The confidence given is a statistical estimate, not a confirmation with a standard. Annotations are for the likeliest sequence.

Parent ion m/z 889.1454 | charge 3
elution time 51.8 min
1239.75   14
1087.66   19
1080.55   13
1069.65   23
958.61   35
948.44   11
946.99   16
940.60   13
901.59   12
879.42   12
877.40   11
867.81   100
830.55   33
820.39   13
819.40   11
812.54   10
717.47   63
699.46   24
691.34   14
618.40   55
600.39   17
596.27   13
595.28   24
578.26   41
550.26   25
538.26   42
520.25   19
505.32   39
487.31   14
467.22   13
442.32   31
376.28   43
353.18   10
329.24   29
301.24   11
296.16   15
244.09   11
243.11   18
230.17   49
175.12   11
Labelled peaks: 175.12 = y1 | 230.17 = tag ion | 301.24 = a1 | 329.24 = b1 | 442.32 = b2 | 867.81 = prec-CH4SO+++ | 879.42 = y7 | 946.99 = y13++
Top hit: [TMT6plex]-VLPSM[Oxidation]PPEWFK[TMT6plex]PFEETTR
Match probability: 90%
Modifications: a TMT 6/10/11-plex tag on the N-terminus, oxidation on M5 and a TMT 6/10/11-plex tag on K11
Theoretical neutral mass: 2664.4027 Da
Precursor error: +4.4 ppm
Matched intensity: 26%
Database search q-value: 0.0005
Protein match: 2-oxoacid:acceptor oxidoreductase subunit alpha (DQK91_11445, A0A6P1ZJ53)
Protein positions: 202-219
Protein's organism: Oceanidesulfovibrio marinus

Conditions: The analysed material came from Oceanidesulfovibrio marinus. Recorded for this sample: run type: fraction series; strain: CS1; material: cells. The peptides come from proteins digested with trypsin. Fragmentation was carried out by HCD, with Q Exactive Plus as the instrument.